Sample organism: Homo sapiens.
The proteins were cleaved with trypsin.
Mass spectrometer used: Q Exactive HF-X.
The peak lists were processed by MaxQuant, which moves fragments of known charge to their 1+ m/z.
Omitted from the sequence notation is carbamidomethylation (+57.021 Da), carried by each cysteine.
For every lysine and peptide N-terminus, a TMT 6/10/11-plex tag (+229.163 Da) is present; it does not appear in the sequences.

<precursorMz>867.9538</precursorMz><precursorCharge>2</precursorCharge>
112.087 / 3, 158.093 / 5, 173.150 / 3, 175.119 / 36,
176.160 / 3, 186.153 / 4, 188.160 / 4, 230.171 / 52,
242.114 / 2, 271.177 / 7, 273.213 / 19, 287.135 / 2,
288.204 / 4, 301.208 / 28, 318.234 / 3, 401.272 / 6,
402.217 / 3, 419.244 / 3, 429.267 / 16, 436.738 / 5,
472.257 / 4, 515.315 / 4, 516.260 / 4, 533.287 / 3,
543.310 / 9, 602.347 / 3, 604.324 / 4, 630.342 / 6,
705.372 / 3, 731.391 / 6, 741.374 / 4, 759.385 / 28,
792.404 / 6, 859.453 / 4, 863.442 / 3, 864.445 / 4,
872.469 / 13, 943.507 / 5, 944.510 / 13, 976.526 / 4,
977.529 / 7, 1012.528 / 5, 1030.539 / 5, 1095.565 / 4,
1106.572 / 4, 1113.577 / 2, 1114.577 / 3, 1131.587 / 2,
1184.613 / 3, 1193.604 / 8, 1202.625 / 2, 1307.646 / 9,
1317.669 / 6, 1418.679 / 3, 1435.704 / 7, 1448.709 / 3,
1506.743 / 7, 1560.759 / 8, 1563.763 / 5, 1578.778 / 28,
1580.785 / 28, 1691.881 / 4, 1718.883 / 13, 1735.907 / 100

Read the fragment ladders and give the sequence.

Neutral mass 1733.893 Da (precursor m/z 867.9538, 2+).

From the C-terminus, the y series, with water plus one proton (19.018) as its origin:
y1 175.119: +156.101 = R
y2 288.204: +113.085 = L/I
y3 419.244: +131.040 = M
y4 533.287: +114.043 = N
y5 604.324: +71.037 = A
y6 705.372: +101.048 = T
y7 792.404: +87.032 = S
y8 863.442: +71.038 = A
y9 976.526: +113.084 = L/I
MH+ minus the last y ion: 758.37 = a gap (residues unknown)

b ions, from the N-terminus, starting at a proton (1.007):
b1 301.208: +300.201 = A with the terminal +229.16
b2 429.267: +128.059 = Q
b3 543.310: +114.043 = N
b4 630.342: +87.032 = S
b5 759.385: +129.043 = E
b6 872.469: +113.084 = L/I
b7 943.507: +71.038 = A
b8 1030.539: +87.032 = S
b9 1131.587: +101.048 = T
b10 1202.625: +71.038 = A

Peptide match AQNSELASTANMLR; calc. mass 1733.893 Da. The masses do not tell L from I, so that choice is not read from the ladders.

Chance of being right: 0.99
Assignments: [(175.119, "y1 +R"), (288.204, "y2 +L"), (419.244, "y3 +M"), (533.287, "y4 +N"), (604.324, "y5 +A"), (705.372, "y6 +T"), (792.404, "y7 +S"), (863.442, "y8 +A"), (976.526, "y9 +L"), (301.208, "b1 +A"), (429.267, "b2 +Q"), (543.310, "b3 +N"), (630.342, "b4 +S"), (759.385, "b5 +E"), (872.469, "b6 +L"), (943.507, "b7 +A"), (1030.539, "b8 +S"), (1131.587, "b9 +T"), (1202.625, "b10 +A"), (158.093, "y1-NH3"), (271.177, "y2-NH3"), (402.217, "y3-NH3"), (516.260, "y4-NH3"), (741.374, "b5-H2O"), (1012.528, "b8-H2O"), (1113.577, "b9-H2O"), (1184.613, "b10-H2O"), (273.213, "a1"), (401.272, "a2"), (515.315, "a3"), (602.347, "a4"), (731.391, "a5"), (287.135, "int TAN"), (112.087, "imm R-NH3"), (230.171, "cleaved tag"), (1114.577, "b9-H2O isotope")]